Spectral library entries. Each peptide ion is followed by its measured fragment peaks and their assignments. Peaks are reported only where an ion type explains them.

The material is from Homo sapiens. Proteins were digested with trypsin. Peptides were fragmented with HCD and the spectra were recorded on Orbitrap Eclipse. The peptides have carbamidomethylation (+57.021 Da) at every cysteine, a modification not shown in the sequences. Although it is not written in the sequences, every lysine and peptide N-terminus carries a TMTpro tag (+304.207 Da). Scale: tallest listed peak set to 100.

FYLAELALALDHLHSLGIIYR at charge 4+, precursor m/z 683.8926
110.071; 23% imm H | 136.076; 9% imm Y | 157.133; 20% int LA-CO |
175.119; 7% y1 | 185.128; 31% int LA | 201.087; 20% int AE |
225.098; 10% int HS | 251.150; 9% int HL | 256.165; 9% int ALA |
321.155; 10% y2-NH3 | 366.176; 11% int LDH | 371.227; 9% int SLGI |
437.214; 10% int ALDH | 451.266; 12% y3 | 452.283; 48% b1 |
587.351; 11% a2 | 615.346; 100% b2 | 621.372; 15% y5 |
700.437; 9% a3 | 728.430; 64% b3 | 734.455; 13% y6 |
754.421; 8% y13^2 | 754.924; 13% y13^2+i | 799.467; 46% b4 |
821.488; 52% y7 | 928.510; 70% b5 | 958.546; 100% y8 |
1071.630; 35% y9 | 1208.692; 9% y10
Estimated confidence: very high